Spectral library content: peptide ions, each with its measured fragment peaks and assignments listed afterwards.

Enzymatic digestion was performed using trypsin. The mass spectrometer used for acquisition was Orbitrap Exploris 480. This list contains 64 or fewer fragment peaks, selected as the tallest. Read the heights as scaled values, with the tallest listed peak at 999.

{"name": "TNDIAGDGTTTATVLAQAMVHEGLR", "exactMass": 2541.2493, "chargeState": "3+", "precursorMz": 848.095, "mass_to_charge": [120.080, 129.065, 129.101, 131.574, 136.074, 143.115, 157.132, 159.091, 175.118, 178.052, 185.088, 185.126, 185.164, 199.177, 201.121, 210.025, 213.159, 216.096, 226.544, 228.133, 230.075, 262.115, 263.925, 311.171, 315.167, 331.121, 399.182, 416.210, 474.256, 543.296, 594.287, 611.321, 657.396, 666.342, 710.389, 793.866, 820.418, 822.387, 834.422, 839.396, 841.421, 912.478, 913.462, 974.474, 985.457, 993.522, 1040.517, 1044.482, 1050.032, 1051.020, 1108.084, 1111.551, 1156.623, 1170.568, 1224.632, 1226.666, 1308.628, 1324.719, 1424.754, 1496.788], "intensity": [443, 91, 172, 77, 231, 67, 100, 100, 288, 83, 67, 91, 123, 78, 172, 91, 116, 167, 999, 128, 106, 89, 62, 150, 83, 673, 91, 116, 122, 80, 77, 108, 100, 102, 133, 139, 84, 85, 95, 83, 121, 177, 100, 102, 95, 90, 185, 86, 103, 132, 99, 297, 101, 117, 370, 153, 99, 99, 205, 146], "assignment": ["", "", "", "", "", "", "", "", "y1", "", "", "", "", "", "", "", "", "b2", "", "", "internal-GDG", "", "", "", "", "b3", "", "", "y4", "", "y5-NH3", "y5", "", "", "y6", "", "", "", "", "", "y7", "y8", "", "", "", "", "y9", "", "y21^2", "", "", "y10", "", "", "y11", "", "", "", "y13", ""]}
Est. probability: 90%